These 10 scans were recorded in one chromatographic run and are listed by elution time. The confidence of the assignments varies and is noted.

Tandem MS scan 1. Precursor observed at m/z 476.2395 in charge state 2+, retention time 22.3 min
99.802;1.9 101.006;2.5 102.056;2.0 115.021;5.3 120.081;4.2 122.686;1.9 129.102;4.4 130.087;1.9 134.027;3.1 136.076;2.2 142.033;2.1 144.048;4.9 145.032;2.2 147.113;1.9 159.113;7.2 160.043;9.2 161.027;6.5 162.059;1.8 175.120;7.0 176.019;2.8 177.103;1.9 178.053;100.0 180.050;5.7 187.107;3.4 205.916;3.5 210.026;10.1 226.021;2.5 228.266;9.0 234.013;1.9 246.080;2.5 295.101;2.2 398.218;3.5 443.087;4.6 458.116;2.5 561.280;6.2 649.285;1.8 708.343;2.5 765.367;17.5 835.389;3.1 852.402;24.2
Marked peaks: y(7) (852.402) | y(6) (765.367) | a(2) (159.113) | y(4) (561.280) | y(1)-H2O (129.102) | Imm-F (120.081) | y(3) (398.218) | b(2) (187.107) | y(7)-NH3 (835.389) | y(5) (708.343) | Imm-Y (136.076) | y(1)-NH3 (130.087) | y(1) (147.113)
Best candidate: VSGFYH[+57.0215]GK
Probability correct: 75%
Close rivals: another sequence or form, probability 25%

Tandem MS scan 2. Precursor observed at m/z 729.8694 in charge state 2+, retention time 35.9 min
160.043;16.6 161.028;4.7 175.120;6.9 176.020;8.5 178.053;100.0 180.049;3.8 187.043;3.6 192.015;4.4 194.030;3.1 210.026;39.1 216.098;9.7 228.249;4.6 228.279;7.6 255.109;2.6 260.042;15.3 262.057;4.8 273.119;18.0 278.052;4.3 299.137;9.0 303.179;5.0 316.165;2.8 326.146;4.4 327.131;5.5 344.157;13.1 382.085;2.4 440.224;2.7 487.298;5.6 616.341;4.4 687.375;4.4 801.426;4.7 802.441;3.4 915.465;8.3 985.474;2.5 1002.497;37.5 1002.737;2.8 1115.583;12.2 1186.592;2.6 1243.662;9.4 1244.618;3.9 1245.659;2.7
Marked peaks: y(9) (1002.497) | b(3) (273.119) | b(4) (344.157) | y(10) (1115.583) | b(2) (216.098) | y(8) (915.465) | y(1) (175.120) | y(4) (487.298) | b(4)-NH3 (327.131) | y(2) (303.179) | y(7) (801.426) | y(5) (616.341) | y(6) (687.375) | b(4)-H2O (326.146) | b(3)-H2O (255.109) | y(9)-NH3 (985.474)
Best candidate: TNGAISNNAEAIQR
Probability correct: 99%
Close rivals: -

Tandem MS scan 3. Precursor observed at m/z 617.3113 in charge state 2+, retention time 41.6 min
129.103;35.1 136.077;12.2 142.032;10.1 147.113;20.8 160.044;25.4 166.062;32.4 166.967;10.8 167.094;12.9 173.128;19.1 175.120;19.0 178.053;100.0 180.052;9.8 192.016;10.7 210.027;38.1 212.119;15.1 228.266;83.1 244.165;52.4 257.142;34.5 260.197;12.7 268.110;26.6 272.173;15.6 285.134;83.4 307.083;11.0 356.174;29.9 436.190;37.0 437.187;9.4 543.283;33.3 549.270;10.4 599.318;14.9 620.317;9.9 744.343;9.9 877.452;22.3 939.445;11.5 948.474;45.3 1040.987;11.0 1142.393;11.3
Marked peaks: b(2) (285.134) | y(9) (948.474) | y(3) (436.190) | y(1)-H2O (129.103) | a(2) (257.142) | y(10)++ (543.283) | b(3) (356.174) | y(8) (877.452) | y(1) (147.113) | b(9)-H2O (939.445) | y(4) (549.270) | y(5) (620.317)
Best candidate: FHAASVAIC[+57.0215]EK with an M+1 precursor
Probability correct: 99%
Close rivals: -

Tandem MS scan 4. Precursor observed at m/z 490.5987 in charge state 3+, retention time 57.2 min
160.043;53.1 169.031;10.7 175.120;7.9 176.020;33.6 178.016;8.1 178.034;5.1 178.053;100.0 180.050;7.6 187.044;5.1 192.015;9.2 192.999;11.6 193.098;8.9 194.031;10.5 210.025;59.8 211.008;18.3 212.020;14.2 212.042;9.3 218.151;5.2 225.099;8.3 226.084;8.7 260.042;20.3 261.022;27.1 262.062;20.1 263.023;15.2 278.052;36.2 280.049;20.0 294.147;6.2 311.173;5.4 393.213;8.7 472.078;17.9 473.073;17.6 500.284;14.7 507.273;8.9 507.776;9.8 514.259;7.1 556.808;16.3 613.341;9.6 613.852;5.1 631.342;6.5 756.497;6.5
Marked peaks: y(10)++ (556.808) | y(5) (500.284) | y(9)++ 13C (507.776) | y(9)++ (507.273) | b(2)-H2O (226.084) | y(2) (218.151)
Best candidate: ENIVDRLEPANAK with an M+1 precursor
Probability correct: 90%
Close rivals: -

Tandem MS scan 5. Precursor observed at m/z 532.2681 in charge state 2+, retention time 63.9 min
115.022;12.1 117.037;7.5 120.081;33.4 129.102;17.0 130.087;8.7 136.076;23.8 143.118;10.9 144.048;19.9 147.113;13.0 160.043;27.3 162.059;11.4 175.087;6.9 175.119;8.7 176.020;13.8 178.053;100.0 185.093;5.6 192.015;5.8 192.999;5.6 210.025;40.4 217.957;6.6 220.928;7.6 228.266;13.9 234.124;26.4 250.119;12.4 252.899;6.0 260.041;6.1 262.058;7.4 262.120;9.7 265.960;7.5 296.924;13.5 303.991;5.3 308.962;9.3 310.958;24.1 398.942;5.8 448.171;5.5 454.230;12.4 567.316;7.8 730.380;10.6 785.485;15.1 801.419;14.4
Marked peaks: Imm-F (120.081) | a(2) (234.124) | Imm-Y (136.076) | y(1)-H2O (129.102) | y(7) (801.419) | y(1) (147.113) | y(4) (454.230) | y(6) (730.380) | b(2) (262.120) | y(1)-NH3 (130.087) | y(5) (567.316)
Best candidate: NFAYIGSYK with an M+1 precursor
Probability correct: 99%
Close rivals: -

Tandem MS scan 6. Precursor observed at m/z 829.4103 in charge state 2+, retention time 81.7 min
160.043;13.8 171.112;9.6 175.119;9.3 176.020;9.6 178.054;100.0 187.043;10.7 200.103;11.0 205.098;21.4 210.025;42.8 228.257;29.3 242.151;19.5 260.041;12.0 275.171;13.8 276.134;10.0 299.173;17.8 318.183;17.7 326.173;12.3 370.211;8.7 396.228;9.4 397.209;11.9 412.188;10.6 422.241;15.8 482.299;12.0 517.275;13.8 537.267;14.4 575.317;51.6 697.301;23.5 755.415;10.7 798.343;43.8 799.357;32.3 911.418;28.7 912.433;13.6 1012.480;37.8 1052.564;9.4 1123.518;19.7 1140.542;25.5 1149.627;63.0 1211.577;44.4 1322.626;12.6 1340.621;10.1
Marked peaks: y(10) (1211.577) | y(6) (798.343) | y(8) (1012.480) | y(7) (911.418) | y(9) (1140.542) | y(5) (697.301) | b(2) (205.098) | y(9)-NH3 (1123.518) | GIQ internal (299.173) | b(3) (318.183) | y(3) (422.241) | y(4) (537.267) | b(5) (517.275) | y(2) (275.171) | y(11)-NH3 (1322.626) | GIQA internal (370.211)
Best candidate: FGIQAQTITC[+57.0215]DFQK with an M+1 precursor
Probability correct: 99%
Close rivals: -

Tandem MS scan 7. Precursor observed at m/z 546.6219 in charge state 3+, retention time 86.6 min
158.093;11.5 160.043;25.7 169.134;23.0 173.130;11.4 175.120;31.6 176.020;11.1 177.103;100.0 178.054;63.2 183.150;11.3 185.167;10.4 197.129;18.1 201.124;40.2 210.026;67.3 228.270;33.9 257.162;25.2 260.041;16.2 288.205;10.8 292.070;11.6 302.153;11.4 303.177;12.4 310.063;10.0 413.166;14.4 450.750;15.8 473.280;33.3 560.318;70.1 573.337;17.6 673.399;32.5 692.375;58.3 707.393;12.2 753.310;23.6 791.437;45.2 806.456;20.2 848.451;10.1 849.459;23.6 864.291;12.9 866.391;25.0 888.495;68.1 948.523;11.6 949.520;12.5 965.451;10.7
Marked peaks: y(6) (560.318) | y(5) (473.280) | y(7) (673.399) | y(1) (175.120) | b(8) (866.391) | b(7) (753.310) | EPGE internal (413.166) | y(3) (303.177) | y(1)-NH3 (158.093) | b(9) (965.451)
Best candidate: [+43.0058]-APEPGEEIVISGIAGR
Probability correct: 35%
Close rivals: another sequence or form, probability 65%

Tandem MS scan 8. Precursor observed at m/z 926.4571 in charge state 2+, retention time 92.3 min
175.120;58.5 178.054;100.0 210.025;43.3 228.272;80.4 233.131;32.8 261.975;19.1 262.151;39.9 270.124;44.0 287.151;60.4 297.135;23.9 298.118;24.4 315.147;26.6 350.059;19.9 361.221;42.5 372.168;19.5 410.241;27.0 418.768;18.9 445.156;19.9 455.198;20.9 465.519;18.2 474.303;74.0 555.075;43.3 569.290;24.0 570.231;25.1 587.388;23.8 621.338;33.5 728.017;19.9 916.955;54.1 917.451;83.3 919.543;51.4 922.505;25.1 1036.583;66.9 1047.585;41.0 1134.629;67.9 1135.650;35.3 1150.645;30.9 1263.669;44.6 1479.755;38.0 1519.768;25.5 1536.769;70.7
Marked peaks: prec-NH3++ (917.451) | y(4) (474.303) | y(14) (1536.769) | y(10) (1134.629) | a(2) (287.151) | y(1) (175.120) | prec-H2O++ (916.955) | y(8) (919.543) | y(11) (1263.669) | y(3) (361.221) | y(9) (1047.585) | y(2) (262.151) | y(13) (1479.755) | b(2) (315.147) | b(5)-H2O (570.231) | b(2)-NH3 (298.118) | b(2)-H2O (297.135) | y(5) (587.388) | b(4)-H2O (455.198) | b(3) (372.168)
Best candidate: QWGTDESQFNAILVSR with an M+1 precursor
Probability correct: 99%
Close rivals: -

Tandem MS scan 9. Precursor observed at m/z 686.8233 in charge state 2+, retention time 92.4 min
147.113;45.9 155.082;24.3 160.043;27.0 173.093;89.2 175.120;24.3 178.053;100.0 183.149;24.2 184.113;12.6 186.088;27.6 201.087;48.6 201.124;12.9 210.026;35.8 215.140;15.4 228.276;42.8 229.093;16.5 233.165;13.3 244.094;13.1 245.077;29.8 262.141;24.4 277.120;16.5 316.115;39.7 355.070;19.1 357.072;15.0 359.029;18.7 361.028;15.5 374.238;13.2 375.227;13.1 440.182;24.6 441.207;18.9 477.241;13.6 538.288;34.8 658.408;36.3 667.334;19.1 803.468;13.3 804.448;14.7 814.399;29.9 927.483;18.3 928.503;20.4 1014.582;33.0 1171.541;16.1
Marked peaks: a(2) (173.093) | b(2) (201.087) | y(1) (147.113) | b(3) (316.115) | y(4) (538.288) | y(6) (814.399) | FEY internal (440.182) | y(2) (262.141) | y(5) (667.334) | y(7) (927.483) | y(9) (1171.541) | y(3) (375.227)
Best candidate: AEDELFEYLDK with an M+1 precursor
Probability correct: 99%
Close rivals: -

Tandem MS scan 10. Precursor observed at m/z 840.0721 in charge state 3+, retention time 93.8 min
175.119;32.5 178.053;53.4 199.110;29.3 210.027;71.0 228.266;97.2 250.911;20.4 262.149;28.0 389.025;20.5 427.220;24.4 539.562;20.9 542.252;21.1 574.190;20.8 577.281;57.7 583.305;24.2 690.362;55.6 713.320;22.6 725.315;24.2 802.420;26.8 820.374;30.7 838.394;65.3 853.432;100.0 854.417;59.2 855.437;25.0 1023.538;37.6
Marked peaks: y(6) (853.432) | b(7) (838.394) | y(4) (577.281) | y(5) (690.362) | y(8) (1023.538) | y(1) (175.119) | b(7)-H2O (820.374) | PT internal (199.110) | y(2) (262.149) | y(6)++ (427.220) | b(6) (725.315) | PTLDD internal (542.252)
Best candidate: M[+15.9949]NPQHTIPTLDDNGLYLWESR with an M+2 precursor
Probability correct: 85%
Close rivals: another sequence or form, probability 15%

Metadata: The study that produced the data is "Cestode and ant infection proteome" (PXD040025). Sample origin: Temnothorax nylanderi. Haemolymph in ammonium bicarbonate, reduced (DTT), alkylated (iodoacetamide), LysC/trypsin digested, C18 StageTip; nanoLC 50 cm C18, 90 min gradient, Orbitrap Exploris 480 Top20 DDA with HCD. Enzyme used for proteolysis: trypsin. The fragmentation method was HCD.